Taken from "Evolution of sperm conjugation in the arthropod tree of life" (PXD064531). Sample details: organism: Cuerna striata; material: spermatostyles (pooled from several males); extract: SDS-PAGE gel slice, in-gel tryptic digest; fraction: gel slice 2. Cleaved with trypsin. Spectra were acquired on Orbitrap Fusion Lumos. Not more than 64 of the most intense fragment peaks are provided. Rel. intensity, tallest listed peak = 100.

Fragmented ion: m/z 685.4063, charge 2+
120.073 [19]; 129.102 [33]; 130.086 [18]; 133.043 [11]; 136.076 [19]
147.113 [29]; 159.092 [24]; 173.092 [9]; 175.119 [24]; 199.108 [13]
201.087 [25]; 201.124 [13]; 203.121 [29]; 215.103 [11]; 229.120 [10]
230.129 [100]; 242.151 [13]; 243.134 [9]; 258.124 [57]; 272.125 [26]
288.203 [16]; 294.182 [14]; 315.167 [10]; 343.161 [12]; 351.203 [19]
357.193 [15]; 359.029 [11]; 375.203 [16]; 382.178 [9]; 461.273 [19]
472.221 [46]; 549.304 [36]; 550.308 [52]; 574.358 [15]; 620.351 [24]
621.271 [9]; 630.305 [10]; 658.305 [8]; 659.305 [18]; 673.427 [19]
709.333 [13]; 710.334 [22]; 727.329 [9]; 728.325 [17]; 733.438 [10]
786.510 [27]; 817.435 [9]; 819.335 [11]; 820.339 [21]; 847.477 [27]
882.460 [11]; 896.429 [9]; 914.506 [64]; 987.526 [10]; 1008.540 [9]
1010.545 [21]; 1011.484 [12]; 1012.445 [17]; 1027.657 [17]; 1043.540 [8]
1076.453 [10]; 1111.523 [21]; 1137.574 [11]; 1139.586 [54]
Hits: {"AEAALQIVISNLK": "99%"}
PTMs: none | Chemical formula: C61H108N16O19 | Precursor error: +0.3 ppm | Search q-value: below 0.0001 | Source protein: Uncharacterized protein (g.40246, A0A1B6GFT0) | Location: 905-917 | Neutral mass: 1368.798 Da | Stretches of unproven order: A1-E2, L5-Q6, S10-L12
Annotated peaks:
129.102: y1-H2O
130.086: y1-NH3
147.113: y1
173.092: a2
201.087: b2
272.125: b3
315.167: a4
343.161: b4
461.273: y4
574.358: y5
673.427: y6
786.510: y7
1027.657: y9